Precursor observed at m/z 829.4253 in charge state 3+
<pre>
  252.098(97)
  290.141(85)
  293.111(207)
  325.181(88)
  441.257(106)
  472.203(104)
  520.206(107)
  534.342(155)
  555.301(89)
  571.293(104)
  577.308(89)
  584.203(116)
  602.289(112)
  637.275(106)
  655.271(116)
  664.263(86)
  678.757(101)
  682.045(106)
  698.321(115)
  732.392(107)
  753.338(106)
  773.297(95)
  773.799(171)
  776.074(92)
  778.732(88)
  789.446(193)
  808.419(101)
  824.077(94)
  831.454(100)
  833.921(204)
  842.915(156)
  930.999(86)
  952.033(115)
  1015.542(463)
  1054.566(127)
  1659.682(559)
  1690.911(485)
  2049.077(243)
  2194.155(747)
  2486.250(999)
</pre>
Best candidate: YESGM[Oxidation]VINPLTIHPDTTLAEIR
Confidence in the match: 60%
Next best: none in contention
Observed mass: 2485.254 Da
Annotation:
<pre>
  252.098(97) ?
  290.141(85) ?
  293.111(207) b2+
  325.181(88) ?
  441.257(106) ?
  472.203(104) ?
  520.206(107) b5-CH4SO+
  534.342(155) ?
  555.301(89) ?
  571.293(104) ?
  577.308(89) ?
  584.203(116) b5+
  602.289(112) ?
  637.275(106) ?
  655.271(116) ?
  664.263(86) ?
  678.757(101) ?
  682.045(106) ?
  698.321(115) ?
  732.392(107) ?
  753.338(106) ?
  773.297(95) ?
  773.799(171) ?
  776.074(92) ?
  778.732(88) ?
  789.446(193) ?
  808.419(101) ?
  824.077(94) ?
  831.454(100) ?
  833.921(204) ?
  842.915(156) ?
  930.999(86) ?
  952.033(115) y17++
  1015.542(463) y9+
  1054.566(127) ?
  1659.682(559) ?
  1690.911(485) y15+
  2049.077(243) ?
  2194.155(747) y20+
  2486.250(999) p+
</pre>

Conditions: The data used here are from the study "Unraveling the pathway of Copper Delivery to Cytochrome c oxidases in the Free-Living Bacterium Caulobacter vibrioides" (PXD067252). Source species: Caulobacter vibrioides NA1000. Experimental condition: strain: NA1000; material: whole cells. Proteins were subjected to digestion with trypsin. MS used: timsTOF Pro.